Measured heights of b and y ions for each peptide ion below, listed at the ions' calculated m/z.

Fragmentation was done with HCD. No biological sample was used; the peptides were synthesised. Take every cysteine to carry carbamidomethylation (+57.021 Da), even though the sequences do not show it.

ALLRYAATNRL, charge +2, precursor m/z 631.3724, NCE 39
808.431;100 <y7+>
185.128;87 <b2+>
645.368;66 <y6+>
759.451;48 <b7+>
565.825;43 <b10++>
454.314;42 <b4+>
574.331;41 <y5+>
974.542;35 <b9+>
688.414;33 <b6+>
860.499;24 <b8+>
503.294;18 <y4+>
482.770;16 <y8++>
539.312;14 <y9++>
617.377;12 <b5+>
298.213;11 <b3+>
288.203;8 <y2+>
402.246;8 <y3+>
132.102;7 <y1+>
487.775;4 <b9++>
595.854;4 <y10++>
380.229;2 <b7++>

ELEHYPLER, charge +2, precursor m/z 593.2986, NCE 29
514.298;100 <y4+>
677.362;68 <y5+>
407.714;50 <y6++>
814.421;30 <y6+>
472.235;20 <y7++>
943.463;20 <y7+>
509.235;16 <b4+>
175.119;15 <y1+>
672.299;15 <b5+>
528.777;15 <y8++>
243.134;10 <b2+>
417.246;4 <y3+>
1011.478;3 <b8+>
304.162;3 <y2+>
372.177;2 <b3+>
882.436;1 <b7+>
1056.547;1 <y8+>
769.352;1 <b6+>

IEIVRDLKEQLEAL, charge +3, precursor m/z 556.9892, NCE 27
713.917;100 <y12++>
132.102;86 <y1+>
243.134;73 <b2+>
203.139;69 <y2+>
769.433;65 <b13++>
778.438;56 <y13++>
733.914;52 <b12++>
612.851;33 <b10++>
839.499;25 <b7+>
669.393;17 <b11++>
657.375;14 <y11++>
356.218;10 <b3+>
726.414;9 <b6+>
611.388;5 <b5+>
1224.695;5 <b10+>
548.822;5 <b9++>
967.594;5 <b8+>
1096.636;4 <b9+>
455.286;3 <b4+>
332.182;3 <y3+>
445.266;1 <y4+>
830.462;1 <y7+>
607.841;1 <y10++>
306.197;1 <b5++>
363.711;1 <b6++>

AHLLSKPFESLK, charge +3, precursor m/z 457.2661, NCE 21
581.348;100 <y10++>
209.103;71 <b2+>
360.700;56 <y6++>
524.805;33 <y9++>
322.187;26 <b3+>
720.393;20 <y6+>
468.263;10 <y8++>
522.303;10 <b5+>
147.113;9 <y1+>
435.271;9 <b4+>
650.398;7 <b6+>
325.703;6 <b6++>
612.343;5 <b11++>
623.340;4 <y5+>
555.801;4 <b10++>
347.229;3 <y3+>
374.229;3 <b7++>
424.747;3 <y7++>
476.271;3 <y4+>
935.520;3 <y8+>
649.877;3 <y11++>
512.285;2 <b9++>
447.763;2 <b8++>
260.197;1 <y2+>
848.488;1 <y7+>

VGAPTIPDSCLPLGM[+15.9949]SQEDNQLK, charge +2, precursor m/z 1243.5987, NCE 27
1947.879;100 <y17+>
539.319;91 <b6+>
1375.652;71 <y12+>
974.443;69 <y17++>
1130.035;68 <y20++>
1165.515;28 <y10+>
1165.554;28 <y21++>
1111.545;19 <b11+>
426.235;16 <b5+>
502.298;13 <y4+>
1735.799;12 <y15+>
961.458;11 <y8+>
1488.736;10 <y13+>
1030.985;9 <y18++>
617.325;9 <y5+>
998.461;7 <b10+>
746.368;7 <y6+>
325.187;6 <b4+>
751.398;6 <b8+>
1648.767;5 <y14+>
874.427;5 <y7+>
1321.682;4 <b13+>
1108.494;4 <y9+>
1194.064;4 <y22++>
838.430;3 <b9+>
1278.599;3 <y11+>
1869.872;3 <b18+>
688.330;3 <y12++>
868.403;3 <y15++>
147.113;3 <y1+>
1525.739;3 <b15+>

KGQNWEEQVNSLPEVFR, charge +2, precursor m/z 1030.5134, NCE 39
175.119;100 <y1+>
647.351;86 <y5+>
961.510;48 <y8+>
421.256;39 <y3+>
314.182;36 <b3+>
1188.637;31 <y10+>
847.467;28 <y7+>
1060.579;26 <y9+>
322.187;18 <y2+>
1317.680;17 <y11+>
760.435;17 <y6+>
1446.722;14 <y12+>
186.124;12 <b2+>
550.298;9 <y4+>
614.305;8 <b5+>
428.225;8 <b4+>

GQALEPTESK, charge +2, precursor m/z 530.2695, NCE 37
561.288;100 <y5+>
186.087;77 <b2+>
257.124;38 <b3+>
874.452;31 <y8+>
234.145;20 <y2+>
803.415;17 <y7+>
690.330;16 <y6+>
363.187;11 <y3+>
464.235;10 <y4+>
147.113;6 <y1+>
370.208;1 <b4+>
281.148;1 <y5++>
499.251;1 <b5+>

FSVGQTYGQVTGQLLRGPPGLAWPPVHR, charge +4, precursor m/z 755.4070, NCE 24
605.352;100 <y5+>
303.180;67 <y5++>
508.299;27 <y4+>
791.431;13 <y6+>
976.552;13 <y18++>
1114.595;13 <b22++>
396.219;10 <y6++>
235.108;8 <b2+>
1022.534;8 <b20++>
862.468;7 <y7+>
175.119;6 <y1+>
642.354;6 <y12++>
800.441;6 <y22+++>
1079.076;4 <b21++>
833.489;4 <y15++>
620.304;4 <b6+>
896.971;4 <b17++>
776.947;4 <y14++>
651.371;3 <y18+++>
746.087;3 <y21+++>
1067.516;3 <b10+>
519.256;3 <b5+>
1118.627;3 <y21++>
1207.634;3 <b23++>
834.124;3 <y23+++>
1026.087;3 <y19++>
254.653;3 <y4++>
684.394;2 <y19+++>
431.738;2 <y7++>
334.176;2 <b3+>
312.178;1 <y2+>
411.246;1 <y3+>
391.198;1 <b4+>